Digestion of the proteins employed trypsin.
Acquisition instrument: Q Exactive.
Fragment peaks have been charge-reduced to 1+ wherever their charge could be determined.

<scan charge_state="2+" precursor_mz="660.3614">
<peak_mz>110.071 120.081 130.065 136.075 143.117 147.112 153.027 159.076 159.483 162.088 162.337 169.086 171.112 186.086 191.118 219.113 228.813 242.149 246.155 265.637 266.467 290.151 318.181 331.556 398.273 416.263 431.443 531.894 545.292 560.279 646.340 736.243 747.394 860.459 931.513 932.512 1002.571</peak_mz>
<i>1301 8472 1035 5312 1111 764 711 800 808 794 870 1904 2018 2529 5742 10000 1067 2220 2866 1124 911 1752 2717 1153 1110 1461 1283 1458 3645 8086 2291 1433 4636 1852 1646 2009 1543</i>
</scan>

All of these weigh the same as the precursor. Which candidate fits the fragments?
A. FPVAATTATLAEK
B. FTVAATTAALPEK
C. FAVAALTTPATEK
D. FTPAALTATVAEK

FAVAALTTPATEK, listed as C. Counting the matched b and y ions gives 2 for A, 1 for B, 8 for C and 1 for D.

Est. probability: 99%
Peak labels: 120.08 imm(F), 143.12 AV-CO internal, 147.11 y1, 171.11 AV internal, 191.12 a2, 219.11 b2, 242.15 AVA internal, 318.18 b3, 545.29 y5, 646.34 y6, 747.39 y7, 860.46 y8, 931.51 y9